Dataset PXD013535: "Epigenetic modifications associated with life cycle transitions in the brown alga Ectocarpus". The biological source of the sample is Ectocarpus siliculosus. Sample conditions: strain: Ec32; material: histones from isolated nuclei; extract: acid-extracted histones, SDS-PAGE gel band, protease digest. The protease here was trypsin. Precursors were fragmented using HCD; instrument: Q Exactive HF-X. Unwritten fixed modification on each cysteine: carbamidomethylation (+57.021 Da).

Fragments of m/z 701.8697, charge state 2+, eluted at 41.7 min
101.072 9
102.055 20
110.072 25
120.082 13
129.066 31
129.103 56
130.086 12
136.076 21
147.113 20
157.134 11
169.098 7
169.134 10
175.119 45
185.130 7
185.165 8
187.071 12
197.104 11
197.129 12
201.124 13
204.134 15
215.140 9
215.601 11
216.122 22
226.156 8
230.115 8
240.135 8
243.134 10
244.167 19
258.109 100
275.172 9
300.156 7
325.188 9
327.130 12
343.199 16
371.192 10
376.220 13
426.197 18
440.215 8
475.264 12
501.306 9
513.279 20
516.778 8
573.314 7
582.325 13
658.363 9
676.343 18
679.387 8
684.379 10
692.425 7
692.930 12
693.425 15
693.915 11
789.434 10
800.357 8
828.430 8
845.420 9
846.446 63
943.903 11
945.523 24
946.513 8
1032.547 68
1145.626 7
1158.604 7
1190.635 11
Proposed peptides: {"AGEISVGLYHTAGK": "very strong, 99%"}
Modifications: none
Molecular formula: C62H99N17O20
Monoisotopic mass: 1401.7252 Da
Error: -0.3 ppm
Explained intensity: 63%
Protein: Uncharacterized protein (Esi_0022_0160, D8LIK4)
Species: Ectocarpus siliculosus
Measured neutral mass: 1401.725 Da
Matched peaks:
101.072 9 a2
102.055 20 imm(E)
110.072 25 imm(H)
120.082 13 n/a
129.066 31 b2
129.103 56 y1-H2O
130.086 12 y1-NH3
136.076 21 imm(Y)
147.113 20 y1
157.134 11 n/a
169.098 7 n/a
169.134 10 n/a
175.119 45 n/a
185.130 7 n/a
185.165 8 n/a
187.071 12 int GE
197.104 11 n/a
197.129 12 n/a
201.124 13 int IS
204.134 15 y2
215.140 9 int EI-CO
215.601 11 n/a
216.122 22 n/a
226.156 8 n/a
230.115 8 a3
240.135 8 n/a
243.134 10 int EI
244.167 19 n/a
258.109 100 b3
275.172 9 y3
300.156 7 int GEI
325.188 9 n/a
327.130 12 n/a
343.199 16 a4
371.192 10 b4
376.220 13 y4
426.197 18 n/a
440.215 8 b5-H2O
475.264 12 n/a
501.306 9 n/a
513.279 20 y5
516.778 8 y10(2+)
573.314 7 y11(2+)
582.325 13 n/a
658.363 9 n/a
676.343 18 y6
679.387 8 n/a
684.379 10 n/a
692.425 7 n/a
692.930 12 n/a
693.425 15 n/a
693.915 11 n/a
789.434 10 y7
800.357 8 n/a
828.430 8 y8-H2O
845.420 9 n/a
846.446 63 y8
943.903 11 n/a
945.523 24 y9
946.513 8 n/a
1032.547 68 y10
1145.626 7 y11
1158.604 7 n/a
1190.635 11 n/a